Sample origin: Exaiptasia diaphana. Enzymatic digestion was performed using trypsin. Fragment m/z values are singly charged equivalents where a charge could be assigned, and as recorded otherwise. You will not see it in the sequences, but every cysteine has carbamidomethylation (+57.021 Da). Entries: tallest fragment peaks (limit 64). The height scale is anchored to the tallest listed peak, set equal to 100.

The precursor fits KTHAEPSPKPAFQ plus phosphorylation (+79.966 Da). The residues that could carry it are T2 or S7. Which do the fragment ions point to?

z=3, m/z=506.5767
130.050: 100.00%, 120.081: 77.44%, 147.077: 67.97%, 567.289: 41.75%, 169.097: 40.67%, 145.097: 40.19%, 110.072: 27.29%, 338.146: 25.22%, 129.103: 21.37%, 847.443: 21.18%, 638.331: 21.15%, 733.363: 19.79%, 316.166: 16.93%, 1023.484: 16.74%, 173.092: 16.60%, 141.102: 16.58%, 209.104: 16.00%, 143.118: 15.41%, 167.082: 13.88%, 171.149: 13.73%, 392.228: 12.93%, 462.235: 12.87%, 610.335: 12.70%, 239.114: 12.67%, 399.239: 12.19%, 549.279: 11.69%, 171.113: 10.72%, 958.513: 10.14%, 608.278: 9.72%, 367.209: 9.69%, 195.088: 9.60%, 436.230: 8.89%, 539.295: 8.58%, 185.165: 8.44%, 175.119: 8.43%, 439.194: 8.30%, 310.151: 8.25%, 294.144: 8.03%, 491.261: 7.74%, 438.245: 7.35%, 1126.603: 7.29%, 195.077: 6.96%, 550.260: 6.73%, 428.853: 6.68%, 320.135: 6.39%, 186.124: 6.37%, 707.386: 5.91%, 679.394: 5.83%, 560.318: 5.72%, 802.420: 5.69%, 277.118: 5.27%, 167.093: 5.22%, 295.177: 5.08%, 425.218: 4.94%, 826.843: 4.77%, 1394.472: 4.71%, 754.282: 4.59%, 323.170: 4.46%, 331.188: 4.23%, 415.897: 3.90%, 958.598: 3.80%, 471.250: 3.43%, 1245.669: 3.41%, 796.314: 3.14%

S7 is the site: KTHAEPS[+79.9663]PKPAFQ. S7, not T2, is consistent with b3 at 367.209, b4 at 438.245 and b5 at 567.289.

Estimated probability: 99%
Peak annotations:
y1-NH3	130.050
imm. F	120.081
y1	147.077
b5	567.289
internal-PA	169.097
imm. H	110.072
internal-HAE	338.146
b7-H3PO4	733.363
internal-PAF	316.166
internal-PA-CO	141.102
internal-HA	209.104
y4	462.235
internal-TH	239.114
b5-H2O	549.279
b9-H3PO4	958.513
b3	367.209
a5	539.295
internal-THAE	439.194
internal-THA	310.151
y2	294.144
b4	438.245
b11-H3PO4	1126.603
b5-NH3	550.260
internal-HAE-H2O	320.135
y2-NH3	277.118